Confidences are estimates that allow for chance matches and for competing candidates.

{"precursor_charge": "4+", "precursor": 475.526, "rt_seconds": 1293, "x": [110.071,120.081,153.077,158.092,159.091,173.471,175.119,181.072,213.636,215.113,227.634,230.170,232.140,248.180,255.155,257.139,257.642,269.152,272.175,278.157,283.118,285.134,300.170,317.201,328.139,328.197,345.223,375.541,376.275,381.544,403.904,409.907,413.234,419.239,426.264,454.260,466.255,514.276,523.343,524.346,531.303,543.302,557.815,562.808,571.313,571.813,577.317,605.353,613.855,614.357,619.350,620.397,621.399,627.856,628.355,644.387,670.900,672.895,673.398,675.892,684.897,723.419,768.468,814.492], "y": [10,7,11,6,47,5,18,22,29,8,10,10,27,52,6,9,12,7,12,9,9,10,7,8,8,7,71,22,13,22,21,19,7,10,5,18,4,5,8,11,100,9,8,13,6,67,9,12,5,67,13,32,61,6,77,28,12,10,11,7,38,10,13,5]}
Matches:
1. TK(tmt)SHTATEGLLWLGR, 90%
Bonds covered: 7 of 14; Source protein: Putative glycolipid transporter protein (CTHT_0030870, G0S465); Taxon: Chaetomium thermophilum; Residues whose order the peaks leave open: T1-E8
Annotation:
175.119: y1
232.140: y2
345.223: y3
531.303: y4
644.387: y5
814.492: y7
543.302: b8 2+
571.813: b9 2+
381.544: b9 3+
628.355: b10 2+
419.239: b10 3+
684.897: b11 2+
158.092: y1-NH3
215.113: y2-NH3
328.197: y3-NH3
514.276: y4-NH3
257.642: y4-NH3 2+
562.808: b9-H2O 2+
619.350: b10-H2O 2+
675.892: b11-H2O 2+
272.175: LW-CO internal
300.170: LW internal
110.071: immonium H
159.091: immonium W
230.170: cleaved tag

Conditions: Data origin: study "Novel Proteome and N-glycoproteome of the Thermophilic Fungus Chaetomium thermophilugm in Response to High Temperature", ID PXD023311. The sample derives from Thermochaetoides thermophila. Conditions of this sample: strain: CGMCC 3.17990; material: mycelium; medium: CCM medium; time: 3 days growth; temperature: 30, 50 and 55 °C mixed in one TMT set; fraction: 13. Cleaved with trypsin. MS instrument: Q Exactive Plus | fragmentation: HCD.